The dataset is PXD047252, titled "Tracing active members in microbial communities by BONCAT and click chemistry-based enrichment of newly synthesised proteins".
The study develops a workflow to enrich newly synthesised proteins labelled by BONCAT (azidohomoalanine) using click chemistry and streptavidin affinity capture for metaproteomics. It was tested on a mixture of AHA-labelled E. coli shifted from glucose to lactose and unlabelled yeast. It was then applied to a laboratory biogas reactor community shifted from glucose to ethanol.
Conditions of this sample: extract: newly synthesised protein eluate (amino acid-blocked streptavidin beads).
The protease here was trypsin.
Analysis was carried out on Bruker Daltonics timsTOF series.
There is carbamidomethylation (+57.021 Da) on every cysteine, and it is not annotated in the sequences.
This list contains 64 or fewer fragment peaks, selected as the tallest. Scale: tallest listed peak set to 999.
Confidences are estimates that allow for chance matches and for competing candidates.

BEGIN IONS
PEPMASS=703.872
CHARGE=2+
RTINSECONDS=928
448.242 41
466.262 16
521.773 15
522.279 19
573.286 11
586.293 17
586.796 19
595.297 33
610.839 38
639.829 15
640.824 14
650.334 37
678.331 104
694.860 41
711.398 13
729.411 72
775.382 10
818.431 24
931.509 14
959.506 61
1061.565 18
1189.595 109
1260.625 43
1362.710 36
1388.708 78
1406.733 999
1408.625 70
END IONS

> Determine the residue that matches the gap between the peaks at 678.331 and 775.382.
A residue mass of 97.053, that of proline (P), matches the observed gap of 97.051.

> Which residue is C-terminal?
Lysine, written K.

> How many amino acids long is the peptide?
The peptide is 13 residues long.

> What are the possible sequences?
ADRTPHPALTEAK
Chance of being right: 99%

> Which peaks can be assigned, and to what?
ion	m/z
y_4	448.24
b_10-H2O^2	521.77
b_10-H2O^2 13C	522.28
b_11-H2O^2	586.29
b_11-H2O^2 13C	586.80
b_11^2	595.30
y_11^2	610.84
a_6	650.33
b_6	678.33
prec-H2O^2	694.86
y_7-H2O	711.40
y_7	729.41
b_7	775.38
a_9	931.51
b_9	959.51
b_11	1189.60
b_12	1260.63
prec	1406.73